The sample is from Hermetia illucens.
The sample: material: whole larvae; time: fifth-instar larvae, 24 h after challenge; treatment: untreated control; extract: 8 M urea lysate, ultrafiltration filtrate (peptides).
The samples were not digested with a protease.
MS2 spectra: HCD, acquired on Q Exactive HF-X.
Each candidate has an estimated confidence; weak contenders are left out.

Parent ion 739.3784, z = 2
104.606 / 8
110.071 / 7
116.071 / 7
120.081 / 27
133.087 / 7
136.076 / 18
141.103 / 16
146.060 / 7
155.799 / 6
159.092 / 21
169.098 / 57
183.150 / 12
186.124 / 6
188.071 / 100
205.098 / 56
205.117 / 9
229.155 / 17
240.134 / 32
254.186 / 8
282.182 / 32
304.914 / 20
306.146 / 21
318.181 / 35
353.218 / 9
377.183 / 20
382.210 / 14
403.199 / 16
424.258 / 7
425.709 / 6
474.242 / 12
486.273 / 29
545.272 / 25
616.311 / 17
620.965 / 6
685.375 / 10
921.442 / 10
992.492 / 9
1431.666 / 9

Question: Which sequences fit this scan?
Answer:
  TGFAPAAYAAAPALW (very high)

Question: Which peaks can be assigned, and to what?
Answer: 169.098 = int(AP), 205.098 = y1, 318.181 = y2, 282.182 = int(PAL), 240.134 = int(APA), 486.273 = y4, 120.081 = immonium F, 545.272 = b6, 159.092 = immonium W, 306.146 = b3, 377.183 = b4, 136.076 = immonium Y, 616.311 = b7, 403.199 = int(PAAY), 141.103 = int(AP-28), 474.242 = b5, 921.442 = b10, 353.218 = int(APAL), 992.492 = b11

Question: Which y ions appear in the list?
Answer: y1, y2 and y4.